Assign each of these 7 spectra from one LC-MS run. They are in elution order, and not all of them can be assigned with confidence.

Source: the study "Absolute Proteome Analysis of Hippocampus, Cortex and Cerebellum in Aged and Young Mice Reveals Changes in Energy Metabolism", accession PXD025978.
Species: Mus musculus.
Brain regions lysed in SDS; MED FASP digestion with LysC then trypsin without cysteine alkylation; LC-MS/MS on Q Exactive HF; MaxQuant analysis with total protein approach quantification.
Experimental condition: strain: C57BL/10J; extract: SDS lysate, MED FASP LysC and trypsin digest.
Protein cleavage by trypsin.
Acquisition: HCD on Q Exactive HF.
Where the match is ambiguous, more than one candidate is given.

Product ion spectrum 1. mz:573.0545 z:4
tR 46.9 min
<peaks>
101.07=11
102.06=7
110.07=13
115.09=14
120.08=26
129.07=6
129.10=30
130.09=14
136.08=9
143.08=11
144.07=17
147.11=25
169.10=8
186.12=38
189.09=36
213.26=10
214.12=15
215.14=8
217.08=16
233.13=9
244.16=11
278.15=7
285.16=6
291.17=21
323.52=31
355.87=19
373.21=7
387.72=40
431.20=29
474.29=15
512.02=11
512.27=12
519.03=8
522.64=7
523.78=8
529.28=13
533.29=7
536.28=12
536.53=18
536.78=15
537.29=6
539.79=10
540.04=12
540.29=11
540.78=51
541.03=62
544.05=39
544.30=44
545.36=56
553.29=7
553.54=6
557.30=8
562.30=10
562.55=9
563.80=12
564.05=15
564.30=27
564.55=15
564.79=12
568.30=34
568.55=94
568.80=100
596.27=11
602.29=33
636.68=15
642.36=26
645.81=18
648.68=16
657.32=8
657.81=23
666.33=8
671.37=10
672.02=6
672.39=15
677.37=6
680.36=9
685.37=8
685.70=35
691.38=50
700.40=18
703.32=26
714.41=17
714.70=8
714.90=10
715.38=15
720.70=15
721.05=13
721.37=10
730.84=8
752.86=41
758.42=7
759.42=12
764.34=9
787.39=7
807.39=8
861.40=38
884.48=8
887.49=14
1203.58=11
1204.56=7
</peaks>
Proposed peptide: RSRVFQPPPPPPAPSGDGATEK at M+1
Posterior probability: 0.55
Close rivals: another sequence or form, 0.45
Neutral mass: 2288.189 Da (M+1 peak)
Fragment assignments:
precursor-NH3 4+ iso1: 568.80
precursor-NH3 4+: 568.55
b6 2+: 387.72
y9: 861.40
precursor-H2O 4+: 568.30
b8 3+: 323.52
y1-H2O: 129.10
y9 2+: 431.20
immonium F: 120.08
y1: 147.11
b7 3+: 291.17
b9 3+: 355.87
b13 2+: 714.41
y1-NH3: 130.09
immonium Q: 101.07
y8: 764.34
b21 3+: 714.70
immonium E: 102.06

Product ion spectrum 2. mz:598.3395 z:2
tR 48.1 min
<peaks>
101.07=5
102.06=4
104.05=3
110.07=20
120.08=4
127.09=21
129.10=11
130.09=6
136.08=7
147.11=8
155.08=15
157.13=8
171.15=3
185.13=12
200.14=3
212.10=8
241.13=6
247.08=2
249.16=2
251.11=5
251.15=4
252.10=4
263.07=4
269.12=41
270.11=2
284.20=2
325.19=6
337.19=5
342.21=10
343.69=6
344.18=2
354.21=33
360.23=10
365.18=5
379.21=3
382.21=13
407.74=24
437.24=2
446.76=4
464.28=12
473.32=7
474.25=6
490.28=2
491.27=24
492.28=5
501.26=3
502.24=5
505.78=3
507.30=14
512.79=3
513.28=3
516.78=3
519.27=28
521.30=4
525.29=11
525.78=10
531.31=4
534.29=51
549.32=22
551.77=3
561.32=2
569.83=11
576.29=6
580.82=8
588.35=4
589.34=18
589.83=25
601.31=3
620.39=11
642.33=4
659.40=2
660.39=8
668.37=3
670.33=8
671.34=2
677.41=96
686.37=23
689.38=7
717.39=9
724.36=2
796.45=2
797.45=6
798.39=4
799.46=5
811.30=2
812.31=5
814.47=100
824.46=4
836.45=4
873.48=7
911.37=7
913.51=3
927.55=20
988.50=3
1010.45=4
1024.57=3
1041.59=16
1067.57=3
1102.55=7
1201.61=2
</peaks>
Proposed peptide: GPNLHGLFGRK
Posterior probability: 0.99
Modified residues: none; Share of listed intensity explained: 67%; Bonds covered: 9 of 10; Neutral mass: 1194.664 Da
Fragment assignments:
y7: 814.47
y6: 677.41
b3: 269.12
a4: 354.21
b5: 519.27
precursor-NH3 2+: 589.83
y7 2+: 407.74
a5: 491.27
a2: 127.09
y8: 927.55
immonium H: 110.07
precursor-H2O 2+: 589.34
y9: 1041.59
b2: 155.08
y4: 507.30
b4: 382.21
y8 2+: 464.28
y1-H2O: 129.10
y10 2+: 569.83
b10 2+: 525.29
y5: 620.39
y3: 360.23
y6-NH3: 660.39
y1: 147.11
internal PN: 212.10
b7: 689.38
y7-NH3: 797.45
internal PNL: 325.19
b6: 576.29
y1-NH3: 130.09
a3: 241.13
b3-H2O: 251.11
b5-NH3: 502.24
b4-NH3: 365.18
immonium F: 120.08
y9 2+: 521.30
b3-NH3: 252.10
b8: 836.45
y9-NH3 2+: 512.79
y9-NH3: 1024.57
b10-NH3 2+: 516.78
b5-H2O: 501.26
y4-NH3: 490.28
y10-NH3 2+: 561.32

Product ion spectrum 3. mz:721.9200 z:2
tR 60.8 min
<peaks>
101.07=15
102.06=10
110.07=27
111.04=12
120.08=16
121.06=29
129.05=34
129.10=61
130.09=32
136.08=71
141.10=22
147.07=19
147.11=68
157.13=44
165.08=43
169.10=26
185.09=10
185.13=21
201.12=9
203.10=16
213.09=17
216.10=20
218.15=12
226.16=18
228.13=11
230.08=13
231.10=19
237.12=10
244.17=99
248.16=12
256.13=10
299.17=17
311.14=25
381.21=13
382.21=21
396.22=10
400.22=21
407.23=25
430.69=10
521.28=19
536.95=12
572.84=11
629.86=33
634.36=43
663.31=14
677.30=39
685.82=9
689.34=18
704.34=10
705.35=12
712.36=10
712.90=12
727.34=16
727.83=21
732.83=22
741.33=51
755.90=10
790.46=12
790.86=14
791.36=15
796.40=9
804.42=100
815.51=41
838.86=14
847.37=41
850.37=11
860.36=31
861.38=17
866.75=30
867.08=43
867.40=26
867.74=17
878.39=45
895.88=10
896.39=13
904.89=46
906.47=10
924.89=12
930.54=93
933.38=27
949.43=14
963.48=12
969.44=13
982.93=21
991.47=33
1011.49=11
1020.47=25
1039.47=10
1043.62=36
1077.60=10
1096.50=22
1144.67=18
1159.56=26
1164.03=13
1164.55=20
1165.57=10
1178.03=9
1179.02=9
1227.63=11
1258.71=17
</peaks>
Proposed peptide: AINTLN(+0.98)GLRLQTK
Posterior probability: 0.99
Modified residues: deamidation on N6; Share of listed intensity explained: 24%; Bonds covered: 7 of 12; Neutral mass: 1441.825 Da
Fragment assignments:
y8: 930.54
y1: 147.11
y1-H2O: 129.10
a2: 157.13
y7: 815.51
y9: 1043.62
y11 2+: 629.86
y1-NH3: 130.09
b4: 400.22
b4-H2O: 382.21
b2: 185.13
y10: 1144.67
b3: 299.17
y11: 1258.71
immonium Q: 101.07
y2: 248.16
y10 2+: 572.84

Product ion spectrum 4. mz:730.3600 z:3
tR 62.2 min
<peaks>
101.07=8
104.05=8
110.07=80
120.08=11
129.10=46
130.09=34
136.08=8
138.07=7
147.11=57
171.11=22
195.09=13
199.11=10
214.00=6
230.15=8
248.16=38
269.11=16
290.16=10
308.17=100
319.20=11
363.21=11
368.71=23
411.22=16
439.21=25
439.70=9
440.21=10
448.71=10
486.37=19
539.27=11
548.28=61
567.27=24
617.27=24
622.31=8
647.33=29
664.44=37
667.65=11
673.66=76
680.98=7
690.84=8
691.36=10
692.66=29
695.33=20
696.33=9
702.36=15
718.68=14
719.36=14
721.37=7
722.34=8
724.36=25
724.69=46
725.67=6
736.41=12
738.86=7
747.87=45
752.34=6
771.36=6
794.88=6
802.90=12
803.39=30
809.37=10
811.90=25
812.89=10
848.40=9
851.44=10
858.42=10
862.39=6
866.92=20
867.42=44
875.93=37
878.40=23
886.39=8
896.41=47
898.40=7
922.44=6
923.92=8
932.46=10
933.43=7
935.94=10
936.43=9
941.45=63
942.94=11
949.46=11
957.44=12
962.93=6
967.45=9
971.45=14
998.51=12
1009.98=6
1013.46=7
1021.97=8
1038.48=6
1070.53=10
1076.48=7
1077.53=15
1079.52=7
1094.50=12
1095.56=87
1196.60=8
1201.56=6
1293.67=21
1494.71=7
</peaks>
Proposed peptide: LGHMQQGGSPTPFDRNFATK
Posterior probability: 0.99
Modified residues: none; Share of listed intensity explained: 79%; Bonds covered: 18 of 19; Neutral mass: 2188.058 Da
Fragment assignments:
b3: 308.17
y9: 1095.56
immonium H: 110.07
y18 3+: 673.66
y17 2+: 941.45
y9 2+: 548.28
y1: 147.11
b9: 896.41
precursor-NH3 3+: 724.69
y1-H2O: 129.10
y14 2+: 747.87
y16-NH3 2+: 867.42
y2: 248.16
y16 2+: 875.93
y1-NH3: 130.09
y15-NH3 2+: 803.39
y11 2+: 647.33
y19 3+: 692.66
precursor-H2O 3+: 724.36
y15 2+: 811.90
b4: 439.21
b5: 567.27
b9-H2O: 878.40
y6 2+: 368.71
b2: 171.11
y11: 1293.67
y16-H2O 2+: 866.92
b6: 695.33
a4: 411.22
internal HM: 269.11
y9-H2O: 1077.53
b18 2+: 971.45
y13 2+: 719.36
internal GH: 195.09
y6: 736.41
b11: 1094.50
y15-H2O 2+: 802.90
y8: 998.51
immonium F: 120.08
y3: 319.20
y9-H2O 2+: 539.27
y7: 851.44
internal PT: 199.11
b3-H2O: 290.16
b9 2+: 448.71
b17 2+: 935.94
b8: 809.37
b9-H2O 2+: 439.70
immonium Q: 101.07
y2-H2O: 230.15
b19 2+: 1021.97
immonium M: 104.05
y12 2+: 690.84
y10: 1196.60
b11-H2O: 1076.48
b19-NH3 2+: 1013.46
y14-H2O 2+: 738.86
b16 2+: 862.39
y18 2+: 1009.98
b7: 752.34
y19 2+: 1038.48

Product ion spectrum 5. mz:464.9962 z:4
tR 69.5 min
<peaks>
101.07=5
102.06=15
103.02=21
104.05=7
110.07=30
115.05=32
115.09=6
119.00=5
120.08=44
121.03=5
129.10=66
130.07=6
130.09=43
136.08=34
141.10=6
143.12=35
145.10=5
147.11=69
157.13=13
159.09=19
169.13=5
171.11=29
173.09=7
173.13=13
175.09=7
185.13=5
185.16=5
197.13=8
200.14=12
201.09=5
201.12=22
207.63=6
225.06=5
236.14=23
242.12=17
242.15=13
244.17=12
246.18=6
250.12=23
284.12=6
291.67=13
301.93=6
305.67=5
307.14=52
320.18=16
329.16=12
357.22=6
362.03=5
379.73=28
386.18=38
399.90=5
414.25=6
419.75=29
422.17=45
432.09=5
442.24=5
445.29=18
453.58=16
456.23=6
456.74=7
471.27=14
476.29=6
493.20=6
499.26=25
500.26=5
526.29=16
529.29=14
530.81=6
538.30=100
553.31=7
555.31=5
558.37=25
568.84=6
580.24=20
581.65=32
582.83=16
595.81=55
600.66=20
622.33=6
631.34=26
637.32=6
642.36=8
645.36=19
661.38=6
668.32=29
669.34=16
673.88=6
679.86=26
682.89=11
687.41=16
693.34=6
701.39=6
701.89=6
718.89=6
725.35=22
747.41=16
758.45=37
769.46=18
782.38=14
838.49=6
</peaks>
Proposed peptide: GGDRIPADLRIISAN(+0.98)GCK
Posterior probability: 0.99
Modified residues: deamidation on N15; Share of listed intensity explained: 50%; Bonds covered: 15 of 17; Neutral mass: 1855.956 Da
Fragment assignments:
y10 2+: 538.30
y1: 147.11
y1-H2O: 129.10
y11 2+: 595.81
y3: 307.14
y4: 422.17
y1-NH3: 130.09
b4: 386.18
y16 3+: 581.65
b2: 115.05
y13 2+: 679.86
y12 2+: 631.34
b5: 499.26
y2: 250.12
internal IS: 201.12
y17 3+: 600.66
y6: 580.24
y13 3+: 453.58
b11 2+: 582.83
b10 2+: 526.29
a5: 471.27
y10-H2O 2+: 529.29
b8: 782.38
internal IS-CO: 173.13
internal GDR: 329.16
b13 2+: 682.89
internal PADLR: 553.31
y5: 493.20
internal PAD: 284.12
y12-H2O 2+: 622.33
b13-H2O 2+: 673.88
internal GDRI: 442.24

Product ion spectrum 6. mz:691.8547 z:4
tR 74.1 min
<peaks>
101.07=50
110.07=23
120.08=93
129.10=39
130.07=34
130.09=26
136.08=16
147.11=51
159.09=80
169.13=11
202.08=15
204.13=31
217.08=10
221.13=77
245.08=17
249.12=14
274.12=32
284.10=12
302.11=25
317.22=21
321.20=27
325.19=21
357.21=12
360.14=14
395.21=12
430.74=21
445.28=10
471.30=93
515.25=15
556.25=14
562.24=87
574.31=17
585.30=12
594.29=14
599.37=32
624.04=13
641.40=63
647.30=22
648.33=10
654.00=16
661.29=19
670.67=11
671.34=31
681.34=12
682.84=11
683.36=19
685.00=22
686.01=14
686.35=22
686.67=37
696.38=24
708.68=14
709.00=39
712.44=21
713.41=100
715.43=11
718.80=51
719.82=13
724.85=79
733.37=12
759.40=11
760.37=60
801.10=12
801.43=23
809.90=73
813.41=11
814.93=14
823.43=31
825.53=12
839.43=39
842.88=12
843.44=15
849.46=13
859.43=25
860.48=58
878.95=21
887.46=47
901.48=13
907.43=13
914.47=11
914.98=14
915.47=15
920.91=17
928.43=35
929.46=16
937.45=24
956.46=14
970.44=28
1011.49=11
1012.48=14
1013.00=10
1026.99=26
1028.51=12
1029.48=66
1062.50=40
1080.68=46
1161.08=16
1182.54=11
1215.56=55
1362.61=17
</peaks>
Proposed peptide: TFDHYCEYRRTPN(+0.98)GVVLAPVQLGK
Posterior probability: 0.75
Close rivals: another sequence or form, 0.25
Neutral mass: 2763.390 Da
Fragment assignments:
immonium F: 120.08
b13 3+: 562.24
a2: 221.13
y6: 641.40
y1: 147.11
immonium Q: 101.07
y11: 1080.68
b18 2+: 1062.50
y1-H2O: 129.10
y22 3+: 839.43
y2: 204.13
b16 2+: 970.44
y6 2+: 321.20
b17 2+: 1026.99
y1-NH3: 130.09
immonium H: 110.07
y21 3+ iso1: 801.43
b17 3+: 685.00
b16 3+: 647.30
y3: 317.22
y7: 712.44
internal PVQ: 325.19
b15 2+: 920.91
immonium Y: 136.08
b2: 249.12
b18 3+: 708.68
y8: 825.53
y21 3+: 801.10
y4: 445.28

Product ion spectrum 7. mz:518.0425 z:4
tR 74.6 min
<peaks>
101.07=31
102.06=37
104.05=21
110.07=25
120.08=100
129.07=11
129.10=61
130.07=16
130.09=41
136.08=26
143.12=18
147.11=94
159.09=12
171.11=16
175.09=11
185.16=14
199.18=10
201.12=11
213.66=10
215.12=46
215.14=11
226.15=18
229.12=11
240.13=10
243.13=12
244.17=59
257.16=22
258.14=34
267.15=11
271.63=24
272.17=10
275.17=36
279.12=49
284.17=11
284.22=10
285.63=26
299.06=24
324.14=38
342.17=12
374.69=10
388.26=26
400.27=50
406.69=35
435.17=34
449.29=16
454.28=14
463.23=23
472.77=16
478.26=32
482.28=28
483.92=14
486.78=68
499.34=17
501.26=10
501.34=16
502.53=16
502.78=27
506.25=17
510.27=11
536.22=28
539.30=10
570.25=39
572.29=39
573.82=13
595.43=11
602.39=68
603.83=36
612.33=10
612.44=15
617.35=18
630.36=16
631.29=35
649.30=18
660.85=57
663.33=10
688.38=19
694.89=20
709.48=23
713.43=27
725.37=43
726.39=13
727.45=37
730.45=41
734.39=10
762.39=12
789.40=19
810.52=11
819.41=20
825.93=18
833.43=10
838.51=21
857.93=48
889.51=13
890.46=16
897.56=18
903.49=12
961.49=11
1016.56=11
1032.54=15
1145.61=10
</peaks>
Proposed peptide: ILRVINEPTAAAMAYGLHK at M+1
Posterior probability: 0.99
Modified residues: none; Share of listed intensity explained: 21%; Bonds covered: 12 of 18; Neutral mass: 2068.141 Da (M+1 peak)
Fragment assignments:
y1: 147.11
y1-H2O: 129.10
y1-NH3: 130.09
immonium E: 102.06
immonium Y: 136.08
immonium H: 110.07
b6: 709.48
b7: 838.51
immonium M: 104.05
y7: 819.41
y6: 688.38
y5: 617.35
y8: 890.46
y10: 1032.54
y4: 454.28
y2: 284.17
a7: 810.52
y2-NH3: 267.15
b5: 595.43
y9: 961.49
a2: 199.18